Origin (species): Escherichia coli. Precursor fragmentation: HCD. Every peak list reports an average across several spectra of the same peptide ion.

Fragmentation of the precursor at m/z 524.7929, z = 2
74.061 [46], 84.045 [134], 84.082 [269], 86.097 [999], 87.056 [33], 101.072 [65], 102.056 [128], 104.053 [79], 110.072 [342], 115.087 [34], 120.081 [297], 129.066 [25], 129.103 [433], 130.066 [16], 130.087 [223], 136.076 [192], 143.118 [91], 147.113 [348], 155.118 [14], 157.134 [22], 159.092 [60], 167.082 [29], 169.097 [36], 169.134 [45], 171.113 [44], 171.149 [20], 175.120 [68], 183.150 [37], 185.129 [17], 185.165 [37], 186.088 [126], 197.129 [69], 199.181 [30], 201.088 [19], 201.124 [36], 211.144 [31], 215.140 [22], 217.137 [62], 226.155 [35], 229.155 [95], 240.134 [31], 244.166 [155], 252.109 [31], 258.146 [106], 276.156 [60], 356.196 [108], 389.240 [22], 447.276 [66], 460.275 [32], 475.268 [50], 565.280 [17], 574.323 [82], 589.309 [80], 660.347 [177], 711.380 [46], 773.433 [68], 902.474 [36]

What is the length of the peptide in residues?
Length: 9 residues.

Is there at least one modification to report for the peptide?
Yes. On the peptide: cyclisation to pyroglutamate on Q1.

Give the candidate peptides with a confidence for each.
Q(-17.03)LLHNALEK
Assignment confidence: 99%

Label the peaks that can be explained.
L/I immonium = 86.097; y1-H2O = 129.103; y1 = 147.113; H immonium = 110.072; K-NH3 immonium = 84.082; y1-NH3 = 130.087; b6 = 660.347; a1 = 84.045; E immonium = 102.056; int(NA) = 186.088; y6++ = 356.196; y2-H2O = 258.146; y5 = 574.323; b5 = 589.309; a2 = 197.129; b7 = 773.433; a4 = 447.276; y2 = 276.156; b4 = 475.268; y6 = 711.380; b8 = 902.474; N immonium = 87.056; y4 = 460.275; int(HN) = 252.109; y3 = 389.240; int(AL-CO) = 157.134; int(AL) = 185.129

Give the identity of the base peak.
What appears at m/z 86.097 is L/I immonium, namely the immonium ion of leucine or isoleucine.

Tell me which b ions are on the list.
b4, b5, b6, b7 and b8.